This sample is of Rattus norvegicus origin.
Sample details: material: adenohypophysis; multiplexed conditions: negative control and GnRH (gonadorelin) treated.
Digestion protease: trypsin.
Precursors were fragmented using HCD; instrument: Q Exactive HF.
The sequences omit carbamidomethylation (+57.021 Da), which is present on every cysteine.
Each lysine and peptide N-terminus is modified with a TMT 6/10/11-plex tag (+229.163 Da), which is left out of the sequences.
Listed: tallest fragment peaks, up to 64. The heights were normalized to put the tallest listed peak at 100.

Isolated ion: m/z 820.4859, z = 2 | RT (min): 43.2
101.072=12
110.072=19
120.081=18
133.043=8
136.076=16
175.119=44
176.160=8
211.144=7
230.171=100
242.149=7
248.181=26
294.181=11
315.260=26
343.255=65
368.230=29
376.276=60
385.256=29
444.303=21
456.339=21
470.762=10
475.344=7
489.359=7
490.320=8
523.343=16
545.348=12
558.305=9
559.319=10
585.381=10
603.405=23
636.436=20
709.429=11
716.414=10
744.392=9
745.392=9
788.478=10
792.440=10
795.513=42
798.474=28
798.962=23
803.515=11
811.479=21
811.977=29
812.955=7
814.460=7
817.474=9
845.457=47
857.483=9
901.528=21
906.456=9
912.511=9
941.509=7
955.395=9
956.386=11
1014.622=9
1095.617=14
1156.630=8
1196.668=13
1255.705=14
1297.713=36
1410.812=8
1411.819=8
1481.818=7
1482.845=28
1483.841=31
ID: LTTGNEPITVPLR - high, 99%
Calculated monoisotopic mass: 1638.9508 Da
Backbone bonds with an ion: 7 of 12
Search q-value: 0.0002
Protein match: Protein-glucosylgalactosylhydroxylysine glucosidase (Pgghg, A6HXL9)
Residues: 122-134
Precursor neutral mass: 1638.957 Da
Residues the ladder does not order: G4-N5, P7-V10, P11-L12
Peak assignments:
- y1, 175.119
- y3, 385.256
- y7, 795.513
- y10, 1095.617
- y11, 1196.668
- y12, 1297.713
- b1, 343.255
- b2, 444.303
- b3, 545.348
- b5, 716.414
- b6, 845.457
- b10, 1255.705
- y3-NH3, 368.230
- a1, 315.260
- p-H2O++, 811.479
- p-NH3++, 811.977
- intact tag, 230.171